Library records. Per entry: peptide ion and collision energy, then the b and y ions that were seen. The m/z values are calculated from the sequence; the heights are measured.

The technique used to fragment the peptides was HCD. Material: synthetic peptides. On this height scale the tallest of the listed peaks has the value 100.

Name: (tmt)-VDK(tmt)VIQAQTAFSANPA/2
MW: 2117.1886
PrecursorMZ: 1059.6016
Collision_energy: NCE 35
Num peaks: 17
187.108 66 y2
301.151 12 y3
329.239 6 b1
444.266 18 b2
670.919 66 b8++
721.443 72 b9++
756.961 100 b10++
801.523 19 b3
830.495 48 b11++
874.011 35 b12++
966.551 14 b14++
1013.676 21 b5
1141.734 16 b6
1212.772 11 b7
1340.830 12 b8
1441.878 9 b9
1512.915 8 b10

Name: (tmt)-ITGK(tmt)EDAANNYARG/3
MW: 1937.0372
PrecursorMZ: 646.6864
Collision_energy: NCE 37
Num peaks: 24
232.140 6 y2
303.178 7 y3
343.254 37 b1
429.794 9 b4++
444.302 10 b2
466.241 6 y4
494.316 15 b5++
501.323 4 b3
551.829 100 b6++
580.284 7 y5
587.348 19 b7++
622.866 20 b8++
679.888 29 b9++
694.327 6 y6
719.368 3 y11++
736.909 33 b10++
747.879 8 y12++
765.364 7 y7
798.402 25 y13++
818.441 7 b11++
836.401 55 y8
853.959 6 b12++
951.428 8 y9
1080.470 3 y10

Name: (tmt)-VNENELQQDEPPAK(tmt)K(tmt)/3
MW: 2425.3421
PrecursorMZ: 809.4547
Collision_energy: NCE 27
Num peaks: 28
329.239 6 b1
367.270 1 y2++
376.276 4 y1
443.282 2 b2
451.315 4 y4++
499.842 100 y5++
564.363 40 y6++
572.324 4 b3
621.877 4 y7++
685.906 5 y8++
686.367 3 b4
733.534 1 y2
749.935 4 y9++
806.477 6 y10++
815.410 11 b5
870.998 1 y11++
901.624 7 y4
928.020 2 y12++
928.494 11 b6
992.541 1 y13++
998.676 13 y5
1026.044 3 b14++
1049.563 5 y14++
1056.552 6 b7
1184.611 1 b8
1242.746 1 y7
1299.638 8 b9
1428.680 8 b10

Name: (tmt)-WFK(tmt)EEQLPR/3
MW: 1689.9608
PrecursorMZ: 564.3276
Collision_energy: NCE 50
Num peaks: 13
175.119 100 y1
193.132 2 y3++
272.172 75 y2
385.256 19 y3
416.250 66 b1
460.792 31 b3++
513.314 34 y4
525.313 38 b4++
563.318 38 b2
589.834 25 b5++
642.357 27 y5
653.863 2 b6++
771.400 15 y6

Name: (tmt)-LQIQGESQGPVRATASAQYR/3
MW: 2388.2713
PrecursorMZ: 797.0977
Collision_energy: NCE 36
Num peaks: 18
175.119 60 y1
343.254 60 b1
471.313 80 b2
584.397 40 b3
712.456 40 b4
746.387 80 y14++
769.477 20 b5
839.419 40 y16++
867.432 60 y8
898.520 60 b6
903.448 40 y17++
927.008 20 b16++
959.990 60 y18++
962.526 40 b17++
1024.019 100 y19++
1026.555 80 b18++
1108.087 40 b19++
1170.632 20 b9

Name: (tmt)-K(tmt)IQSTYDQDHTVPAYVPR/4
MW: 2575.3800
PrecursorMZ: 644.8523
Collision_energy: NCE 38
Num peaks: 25
175.119 16 y1
272.172 12 y2
294.218 5 b1++
350.760 5 b2++
351.700 5 y6++
371.240 3 y3
414.789 11 b3++
458.305 6 b4++
508.829 15 b5++
534.303 7 y4
558.967 15 b10+++
587.428 4 b1
590.361 12 b6++
592.649 11 b11+++
605.341 9 y5
647.874 47 b7++
700.512 1 b2
702.393 100 y6
711.903 11 b8++
769.417 70 b9++
801.462 16 y7
837.946 2 b10++
888.470 3 b11++
902.509 11 y8
1039.568 1 y9

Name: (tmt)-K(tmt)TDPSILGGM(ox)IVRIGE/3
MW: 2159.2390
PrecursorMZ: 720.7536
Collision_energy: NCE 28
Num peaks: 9
148.060 4 y1
402.255 100 b3++
494.297 4 b5++
550.839 10 b6++
607.381 10 b7++
635.892 2 b8++
664.403 2 b9++
947.498 6 y9
1357.751 12 y13

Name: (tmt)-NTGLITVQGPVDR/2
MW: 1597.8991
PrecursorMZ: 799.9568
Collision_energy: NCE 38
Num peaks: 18
175.119 100 y1
344.213 42 b1
445.261 18 b2
502.282 32 b3
543.289 24 y5
615.366 75 b4
671.347 12 y6
728.450 51 b5
770.416 12 y7
829.498 44 b6
871.463 29 y8
928.567 18 b7
984.547 27 y9
1056.625 15 b8
1113.646 13 b9
1154.653 18 y11
1255.700 16 y12
1424.795 14 b12

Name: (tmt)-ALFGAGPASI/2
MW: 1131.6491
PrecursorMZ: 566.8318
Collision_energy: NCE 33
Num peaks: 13
132.102 5 y1
219.134 22 y2
301.207 3 b1
387.224 7 y4
414.291 6 b2
444.245 3 y5
561.360 7 b3
618.381 16 b4
689.418 27 b5
746.440 100 b6
843.493 1 b7
914.530 15 b8
1001.562 3 b9

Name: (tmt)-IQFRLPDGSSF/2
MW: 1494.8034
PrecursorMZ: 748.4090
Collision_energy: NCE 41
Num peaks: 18
166.086 36 y1
253.118 27 y2
343.254 59 b1
444.287 6 b5++
471.313 100 b2
492.813 5 b6++
550.327 78 b7++
578.837 6 b8++
609.251 36 y6
618.381 44 b3
622.353 5 b9++
665.869 6 b10++
722.336 14 y7
774.482 11 b4
878.437 11 y8
1025.505 11 y9
1099.646 8 b7
1153.564 25 y10

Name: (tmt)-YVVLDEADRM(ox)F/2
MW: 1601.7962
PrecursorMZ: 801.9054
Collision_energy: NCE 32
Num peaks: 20
166.086 3 y1
313.122 6 y2
393.234 60 b1
469.223 23 y3
492.302 58 b2
584.250 2 y4
591.370 51 b3
645.848 45 b9++
655.287 8 y5
704.454 29 b4
719.366 10 b10++
784.329 27 y6
819.481 100 b5
899.356 6 y7
948.524 29 b6
1012.440 9 y8
1019.561 11 b7
1111.509 10 y9
1134.588 38 b8
1210.577 9 y10

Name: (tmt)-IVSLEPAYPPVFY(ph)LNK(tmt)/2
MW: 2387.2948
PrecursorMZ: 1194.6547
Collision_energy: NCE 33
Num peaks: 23
343.254 23 b1
376.276 13 y1
442.323 26 b2
490.319 11 y2
529.355 23 b3
603.403 8 y3
642.439 26 b4
643.841 13 y8++
771.481 100 b5
809.418 2 y11++
846.432 6 y4
868.534 5 b6
939.571 23 b7
993.501 9 y5
1092.569 3 y6
1102.635 43 b8
1189.622 10 y7
1199.687 1 b9
1286.675 63 y8
1395.808 1 b11
1449.738 7 y9
1617.828 28 y11
1859.955 1 y13

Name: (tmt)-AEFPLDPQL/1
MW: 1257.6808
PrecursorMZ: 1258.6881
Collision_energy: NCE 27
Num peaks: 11
301.207 2 b1
357.213 5 y3
430.250 7 b2
472.240 1 y4
577.318 18 b3
674.371 2 b4
682.377 8 y6
787.455 7 b5
829.445 3 y7
902.482 100 b6
1127.593 3 b8